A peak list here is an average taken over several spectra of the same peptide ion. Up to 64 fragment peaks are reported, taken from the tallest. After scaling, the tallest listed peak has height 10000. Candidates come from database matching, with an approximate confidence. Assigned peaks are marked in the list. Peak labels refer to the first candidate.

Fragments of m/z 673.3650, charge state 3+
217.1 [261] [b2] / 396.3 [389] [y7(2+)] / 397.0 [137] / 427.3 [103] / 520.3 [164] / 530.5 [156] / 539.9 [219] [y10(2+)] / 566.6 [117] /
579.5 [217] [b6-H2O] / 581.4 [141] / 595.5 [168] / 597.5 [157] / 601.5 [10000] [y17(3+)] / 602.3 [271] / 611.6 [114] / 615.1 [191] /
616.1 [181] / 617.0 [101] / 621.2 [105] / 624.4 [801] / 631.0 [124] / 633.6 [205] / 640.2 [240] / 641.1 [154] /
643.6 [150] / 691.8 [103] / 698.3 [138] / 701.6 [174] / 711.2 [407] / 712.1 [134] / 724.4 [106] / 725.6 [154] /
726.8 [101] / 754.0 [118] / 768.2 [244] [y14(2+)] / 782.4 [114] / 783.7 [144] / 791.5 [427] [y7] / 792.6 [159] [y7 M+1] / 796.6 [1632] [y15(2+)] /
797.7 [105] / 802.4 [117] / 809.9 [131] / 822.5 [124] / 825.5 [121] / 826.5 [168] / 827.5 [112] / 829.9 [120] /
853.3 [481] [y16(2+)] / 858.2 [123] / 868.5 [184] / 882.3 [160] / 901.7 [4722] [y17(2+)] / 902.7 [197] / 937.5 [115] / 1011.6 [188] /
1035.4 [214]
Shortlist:
1. SEPLGLDLDTGEPIIAHLK (confidence 99%)
PTMs: none | Elemental formula: C90H148N22O30 | Cleavages seen: 6 of 18 | Order not shown by the fragments: S1-E2, L6-D9, T10-E12, P13-K19

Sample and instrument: Sample: Plasmodium falciparum. The peptide ions were fragmented by CID. MS2 resolution: low (0.5 m/z tolerance).